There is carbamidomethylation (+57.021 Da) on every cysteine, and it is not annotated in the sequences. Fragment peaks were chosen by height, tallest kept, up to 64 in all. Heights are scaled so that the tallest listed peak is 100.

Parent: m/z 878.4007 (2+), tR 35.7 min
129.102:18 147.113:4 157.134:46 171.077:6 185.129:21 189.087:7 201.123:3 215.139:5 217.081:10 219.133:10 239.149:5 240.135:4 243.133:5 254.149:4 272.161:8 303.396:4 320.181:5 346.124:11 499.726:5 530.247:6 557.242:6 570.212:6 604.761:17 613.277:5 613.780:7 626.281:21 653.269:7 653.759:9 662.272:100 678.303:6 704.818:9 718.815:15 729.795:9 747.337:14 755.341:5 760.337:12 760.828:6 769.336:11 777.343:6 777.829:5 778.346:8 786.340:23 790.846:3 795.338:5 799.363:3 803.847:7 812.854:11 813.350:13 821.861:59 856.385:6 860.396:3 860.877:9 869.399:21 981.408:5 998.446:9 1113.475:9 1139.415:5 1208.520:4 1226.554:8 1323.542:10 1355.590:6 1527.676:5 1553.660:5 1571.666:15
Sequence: AISEELDNALNDITSL with a calcium ion in place of two protons (+37.947 Da) (unlocalised)
Conf.: highly likely, 90%
From protein: Tropomyosin beta chain (TPM2, P07951) | Location: 269-284 | Species: Homo sapiens | Neutral mass: 1754.787 Da
Peak labels: a2 = 157.134, b2 = 185.129, y2-H2O = 201.123, y2 = 219.133, b3-H2O = 254.149, b3 = 272.161, y3 = 320.181, int(SEE) = 346.124, b5 = 530.247, p-H2O 2+ = 869.399, y9-NH3 = 981.408, y9 = 998.446, y10 = 1113.475, y11 = 1226.554, b12 = 1323.542, y12 = 1355.590, y14-H2O = 1553.660, y14 = 1571.666

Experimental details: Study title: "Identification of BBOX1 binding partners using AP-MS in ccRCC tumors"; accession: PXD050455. Biological source: Homo sapiens. Conditions of this sample: material: cell-derived xenograft tumor; extract: HA-agarose immunoprecipitate, tryptic digest. The digest was prepared with trypsin. Spectra were acquired by HCD fragmentation; the instrument was Q Exactive HF.